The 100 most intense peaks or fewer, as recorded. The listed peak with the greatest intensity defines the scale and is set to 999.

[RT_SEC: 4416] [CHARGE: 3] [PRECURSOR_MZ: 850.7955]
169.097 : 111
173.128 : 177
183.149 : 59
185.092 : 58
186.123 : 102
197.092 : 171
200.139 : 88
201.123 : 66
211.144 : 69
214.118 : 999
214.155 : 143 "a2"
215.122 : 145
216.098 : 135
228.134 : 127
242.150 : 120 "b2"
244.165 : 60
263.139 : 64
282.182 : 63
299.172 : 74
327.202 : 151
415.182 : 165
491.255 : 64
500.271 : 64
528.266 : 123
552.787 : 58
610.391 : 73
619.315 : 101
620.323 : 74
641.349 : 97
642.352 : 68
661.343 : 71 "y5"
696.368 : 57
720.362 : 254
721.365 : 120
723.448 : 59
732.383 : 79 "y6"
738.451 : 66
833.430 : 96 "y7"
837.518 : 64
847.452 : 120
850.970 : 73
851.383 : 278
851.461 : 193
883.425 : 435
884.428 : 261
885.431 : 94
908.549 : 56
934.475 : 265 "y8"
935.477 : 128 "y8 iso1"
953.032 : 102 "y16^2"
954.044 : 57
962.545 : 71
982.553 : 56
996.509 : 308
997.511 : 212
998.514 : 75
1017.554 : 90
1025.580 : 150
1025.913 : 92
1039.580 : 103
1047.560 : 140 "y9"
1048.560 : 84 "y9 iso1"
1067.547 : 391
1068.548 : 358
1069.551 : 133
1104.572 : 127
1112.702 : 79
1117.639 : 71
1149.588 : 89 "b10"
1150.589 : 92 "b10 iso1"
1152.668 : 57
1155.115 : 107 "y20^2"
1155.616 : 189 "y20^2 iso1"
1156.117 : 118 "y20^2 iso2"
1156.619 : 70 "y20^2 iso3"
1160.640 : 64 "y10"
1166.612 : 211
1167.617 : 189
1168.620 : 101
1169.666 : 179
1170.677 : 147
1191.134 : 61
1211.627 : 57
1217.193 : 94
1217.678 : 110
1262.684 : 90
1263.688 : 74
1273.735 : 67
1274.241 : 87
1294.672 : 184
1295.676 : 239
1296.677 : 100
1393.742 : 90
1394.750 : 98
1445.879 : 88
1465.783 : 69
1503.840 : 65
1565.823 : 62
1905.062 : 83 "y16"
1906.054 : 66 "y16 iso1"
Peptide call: [Carbamidomethyl]-IATDTSLRYAIQLITTANLVC[Carbamidomethyl]R
Certainty: 85%
Runners-up: something else [15%]
Modifications: carbamidomethylation on the N-terminus and carbamidomethylation on C21 | Chemical formula: C110H188N32O35S | Cleavages seen: 9 of 21 | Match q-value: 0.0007 | Protein match: RuvB-like helicase 2 (rept, Q9V3K3) | Protein positions: 389-410 | Organism: Drosophila melanogaster | Measured neutral mass: 2549.365 Da

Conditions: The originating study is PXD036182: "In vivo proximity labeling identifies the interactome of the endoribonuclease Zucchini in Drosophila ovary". The material is from Drosophila melanogaster. TurboID proximity labeling in Drosophila ovaries was used to map the proximal proteome of the piRNA biogenesis endoribonuclease Zucchini (Zuc). Biotinylated peptides from ovaries expressing Zuc-TurboID were compared with a control TurboID construct, here a nuclear export signal (NES) TurboID. Recorded for this sample: material: ovary; genotype: transgenic Zucchini-TurboID; treatment: bait: Zucchini-TurboID; extract: streptavidin-enriched biotinylated peptides. Proteolysis was carried out with trypsin. The peptide ions were fragmented by HCD; the mass spectrometer was Orbitrap Eclipse.